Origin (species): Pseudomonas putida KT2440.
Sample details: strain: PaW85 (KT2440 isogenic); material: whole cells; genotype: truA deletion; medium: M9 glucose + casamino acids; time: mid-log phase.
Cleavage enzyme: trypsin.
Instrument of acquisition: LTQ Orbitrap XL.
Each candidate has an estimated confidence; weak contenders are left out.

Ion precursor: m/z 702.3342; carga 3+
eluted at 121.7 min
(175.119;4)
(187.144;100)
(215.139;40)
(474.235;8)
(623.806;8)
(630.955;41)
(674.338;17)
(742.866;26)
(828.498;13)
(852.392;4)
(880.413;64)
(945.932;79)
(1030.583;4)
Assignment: TLMGSMHTGLEERPGGFER (confidence 0.90)
PTMs: none
Error: -1.1 ppm
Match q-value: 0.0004
Protein: 2,4-dienoyl-CoA reductase (fadH, Q88LC7)
Protein positions: 39-57
Organism: Pseudomonas putida
Precursor neutral mass: 2103.981 Da
Stretches of unproven order: T1-L2, G4-M6, G9-E11, E12-E18
Peaks accounted for:
(175.119;4) "y1"
(187.144;100) "a2"
(215.139;40) "b2"
(474.235;8) "y8^2"
(623.806;8) "y11^2"
(630.955;41) "y17^3"
(674.338;17) "y12^2"
(742.866;26) "y13^2"
(828.498;13) "?"
(852.392;4) "?"
(880.413;64) "y16^2"
(945.932;79) "y17^2"
(1030.583;4) "?"